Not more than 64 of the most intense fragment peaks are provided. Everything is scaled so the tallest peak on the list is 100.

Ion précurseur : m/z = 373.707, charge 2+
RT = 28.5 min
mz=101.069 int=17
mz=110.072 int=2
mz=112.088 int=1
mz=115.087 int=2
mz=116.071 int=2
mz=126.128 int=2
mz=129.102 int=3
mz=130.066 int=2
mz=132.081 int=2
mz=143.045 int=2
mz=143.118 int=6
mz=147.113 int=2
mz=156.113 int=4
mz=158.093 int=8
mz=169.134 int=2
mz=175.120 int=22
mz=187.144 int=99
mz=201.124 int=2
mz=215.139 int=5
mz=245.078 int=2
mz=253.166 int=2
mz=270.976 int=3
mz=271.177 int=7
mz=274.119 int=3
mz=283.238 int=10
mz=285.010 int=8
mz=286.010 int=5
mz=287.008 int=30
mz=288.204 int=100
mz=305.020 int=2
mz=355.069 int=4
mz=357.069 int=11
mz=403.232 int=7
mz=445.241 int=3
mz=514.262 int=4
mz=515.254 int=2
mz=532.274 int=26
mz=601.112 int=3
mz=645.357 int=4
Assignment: TIVDNGK (0.85); something unlisted (0.15)
Modifications: none; Formula: C31H55N9O12; Theoretical neutral mass: 745.3970 Da; Explained intensity: 35%; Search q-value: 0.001; Protein match: Uncharacterized protein (FUT82_06705, A0A0B7GTJ3); Measured neutral mass: 745.399 Da
Peak labels:
mz=101.069 int=17 ?
mz=110.072 int=2 ?
mz=112.088 int=1 ?
mz=115.087 int=2 ?
mz=116.071 int=2 ?
mz=126.128 int=2 ?
mz=129.102 int=3 y1-H2O
mz=130.066 int=2 ?
mz=132.081 int=2 ?
mz=143.045 int=2 ?
mz=143.118 int=6 ?
mz=147.113 int=2 y1
mz=156.113 int=4 ?
mz=158.093 int=8 ?
mz=169.134 int=2 ?
mz=175.120 int=22 ?
mz=187.144 int=99 a2
mz=201.124 int=2 ?
mz=215.139 int=5 b2
mz=245.078 int=2 ?
mz=253.166 int=2 ?
mz=270.976 int=3 ?
mz=271.177 int=7 ?
mz=274.119 int=3 ?
mz=283.238 int=10 ?
mz=285.010 int=8 ?
mz=286.010 int=5 ?
mz=287.008 int=30 ?
mz=288.204 int=100 ?
mz=305.020 int=2 ?
mz=355.069 int=4 ?
mz=357.069 int=11 ?
mz=403.232 int=7 ?
mz=445.241 int=3 ?
mz=514.262 int=4 y5-H2O
mz=515.254 int=2 y5-NH3
mz=532.274 int=26 y5
mz=601.112 int=3 ?
mz=645.357 int=4 y6

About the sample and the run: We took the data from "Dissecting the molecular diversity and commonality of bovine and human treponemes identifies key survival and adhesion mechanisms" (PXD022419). Experimental condition: material: cell pellet. Proteolysis was carried out with trypsin. Source instrument: Q Exactive.